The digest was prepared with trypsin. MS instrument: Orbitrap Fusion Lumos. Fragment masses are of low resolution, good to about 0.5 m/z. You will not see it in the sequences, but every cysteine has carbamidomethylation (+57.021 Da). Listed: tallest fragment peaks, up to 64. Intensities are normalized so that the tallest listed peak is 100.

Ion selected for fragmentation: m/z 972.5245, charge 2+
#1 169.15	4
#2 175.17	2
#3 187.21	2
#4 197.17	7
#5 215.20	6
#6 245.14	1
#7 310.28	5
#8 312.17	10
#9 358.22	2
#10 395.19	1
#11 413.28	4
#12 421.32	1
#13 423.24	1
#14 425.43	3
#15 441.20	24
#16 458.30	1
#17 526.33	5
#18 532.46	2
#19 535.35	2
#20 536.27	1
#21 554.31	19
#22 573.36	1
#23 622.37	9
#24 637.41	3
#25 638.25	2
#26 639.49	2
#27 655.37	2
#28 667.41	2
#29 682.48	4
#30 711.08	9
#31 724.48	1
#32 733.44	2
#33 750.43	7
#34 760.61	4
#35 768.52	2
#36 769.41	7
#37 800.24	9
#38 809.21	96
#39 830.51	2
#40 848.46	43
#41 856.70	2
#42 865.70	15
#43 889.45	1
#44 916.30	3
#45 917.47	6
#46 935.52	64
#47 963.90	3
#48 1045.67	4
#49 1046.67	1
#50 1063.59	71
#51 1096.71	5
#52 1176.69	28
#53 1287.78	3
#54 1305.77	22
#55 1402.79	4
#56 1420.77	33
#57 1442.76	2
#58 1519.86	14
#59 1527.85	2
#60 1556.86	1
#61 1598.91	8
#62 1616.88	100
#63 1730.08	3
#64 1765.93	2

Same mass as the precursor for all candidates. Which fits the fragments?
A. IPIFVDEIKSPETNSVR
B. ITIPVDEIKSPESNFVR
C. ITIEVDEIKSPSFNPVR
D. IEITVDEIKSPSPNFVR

Chosen: B (ITIPVDEIKSPESNFVR).

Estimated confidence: 0.99
What each peak is:
175.17  y1
421.32  y3
535.35  y4
622.37  y5
848.46  y7
935.52  y8
1063.59  y9
532.46  y9 2+
1176.69  y10
1305.77  y11
1420.77  y12
711.08  y12 2+
1519.86  y13
760.61  y13 2+
1616.88  y14
809.21  y14 2+
1730.08  y15
865.70  y15 2+
916.30  y16 2+
215.20  b2
425.43  b4
768.52  b7
1096.71  b10
733.44  y6-H2O
830.51  y7-H2O
917.47  y8-H2O
1045.67  y9-H2O
1287.78  y11-H2O
1402.79  y12-H2O
1598.91  y14-H2O
800.24  y14-H2O 2+
856.70  y15-H2O 2+
197.17  b2-H2O
310.28  b3-H2O
750.43  b7-H2O
187.21  a2